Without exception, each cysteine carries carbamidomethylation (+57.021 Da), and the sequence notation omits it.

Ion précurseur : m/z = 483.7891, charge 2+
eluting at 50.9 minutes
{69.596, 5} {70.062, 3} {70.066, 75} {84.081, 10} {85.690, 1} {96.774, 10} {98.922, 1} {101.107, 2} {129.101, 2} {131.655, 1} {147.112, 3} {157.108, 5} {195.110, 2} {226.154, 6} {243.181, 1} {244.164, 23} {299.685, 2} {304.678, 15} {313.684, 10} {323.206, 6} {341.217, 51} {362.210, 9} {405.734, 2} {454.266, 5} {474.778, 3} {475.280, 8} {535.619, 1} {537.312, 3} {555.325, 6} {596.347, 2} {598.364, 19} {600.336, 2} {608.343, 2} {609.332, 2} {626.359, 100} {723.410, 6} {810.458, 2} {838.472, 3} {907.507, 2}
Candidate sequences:
  RPITSAPPK (0.99)
Formula: C43H75N13O12
Calculated mass: 965.5658 Da
Error: -2.2 ppm
Matched intensity: 90%
Cleavages seen: 6 of 8
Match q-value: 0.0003
Residues the ladder does not order: P2-I3, T4-S5
Peak annotations: 147.112 is y1, 244.164 is y2, 341.217 is y3, 600.336 is y6, 810.458 is y8, 405.734 is y8(2+), 555.325 is b5, 626.359 is b6, 313.684 is b6(2+), 723.410 is b7, 362.210 is b7(2+), 129.101 is y1-H2O, 226.154 is y2-H2O, 323.206 is y3-H2O, 537.312 is b5-H2O, 608.343 is b6-H2O, 609.332 is b6-NH3, 304.678 is b6-H2O(2+), 598.364 is a6, 474.778 is p-H2O(2+), 475.280 is p-NH3(2+), 195.110 is internal PP, 70.066 is Imm-P, 84.081 is Imm-K-NH3, 101.107 is Imm-K

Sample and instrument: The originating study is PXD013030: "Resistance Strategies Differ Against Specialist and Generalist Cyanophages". Protein digestion was performed with trypsin. How were the spectra acquired? On Q Exactive, using HCD.